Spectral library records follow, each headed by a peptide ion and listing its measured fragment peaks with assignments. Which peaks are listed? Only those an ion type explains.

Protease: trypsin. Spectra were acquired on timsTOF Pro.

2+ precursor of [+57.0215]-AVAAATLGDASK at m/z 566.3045
BEGIN PEAKS
mz = 904.470, abundance = 100, id = y10
mz = 833.427, abundance = 48, id = y9
mz = 762.392, abundance = 33, id = y8
mz = 691.362, abundance = 29, id = y7
mz = 590.324, abundance = 27, id = y6
mz = 477.232, abundance = 22, id = y5
mz = 1003.538, abundance = 17, id = y11
mz = 299.171, abundance = 14, id = b3
mz = 886.449, abundance = 12, id = y10-18
mz = 898.450, abundance = 9, id = b10
mz = 370.204, abundance = 7, id = b4
mz = 357.214, abundance = 6, id = internal-AATL
mz = 387.184, abundance = 6, id = internal-TLGD
mz = 815.425, abundance = 5, id = y9-18
mz = 524.285, abundance = 4, id = b6-18
mz = 673.340, abundance = 3, id = y7-18
END PEAKS
Confidence: 0.85